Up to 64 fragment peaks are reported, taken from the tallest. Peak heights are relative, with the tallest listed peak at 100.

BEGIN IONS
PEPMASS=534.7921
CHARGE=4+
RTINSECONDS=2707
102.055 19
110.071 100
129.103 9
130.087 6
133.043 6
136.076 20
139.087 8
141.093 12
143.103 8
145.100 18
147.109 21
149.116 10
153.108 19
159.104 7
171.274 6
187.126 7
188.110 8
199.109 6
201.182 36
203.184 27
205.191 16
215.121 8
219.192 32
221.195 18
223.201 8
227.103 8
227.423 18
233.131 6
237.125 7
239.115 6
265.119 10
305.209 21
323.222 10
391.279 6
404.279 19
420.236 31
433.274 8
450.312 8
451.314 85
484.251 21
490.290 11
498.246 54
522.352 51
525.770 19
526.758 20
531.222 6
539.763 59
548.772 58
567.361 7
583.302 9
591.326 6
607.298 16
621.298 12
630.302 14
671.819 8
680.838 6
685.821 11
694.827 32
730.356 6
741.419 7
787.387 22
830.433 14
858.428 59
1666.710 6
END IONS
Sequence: (+304.21)-DYFGAHTYELLAK(+304.21)
ID confidence: 0.99
Modifications: an iTRAQ 8-plex tag on the N-terminus and an iTRAQ 8-plex tag on K13
Calculated monoisotopic mass: 2135.1513 Da
Precursor mass error: -5.6 ppm
Order not fixed by the main ion series: F3-G4
Fragment matches: 451.314 = y1 | 522.352 = y2 | 420.236 = b1 | 583.302 = b2 | 787.387 = b4 | 858.428 = b5 | 498.246 = b6²⁺ | 548.772 = b7²⁺ | 630.302 = b8²⁺ | 694.827 = b9²⁺ | 539.763 = b7-H2O²⁺ | 621.298 = b8-H2O²⁺ | 685.821 = b9-H2O²⁺ | 830.433 = a5 | 237.125 = internal TY-CO | 239.115 = internal HT | 265.119 = internal TY | 531.222 = internal HTYE | 102.055 = immonium E | 110.071 = immonium H | 136.076 = immonium Y

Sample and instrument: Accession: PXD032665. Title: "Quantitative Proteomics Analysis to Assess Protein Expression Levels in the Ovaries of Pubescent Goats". Biological source: Capra hircus. Sample details: strain: Anhui white goat; material: ovary; itraq mix: prepubertal and pubertal ovaries. Enzymatic digestion was performed using trypsin. The mass spectrometer used for acquisition was Q Exactive HF.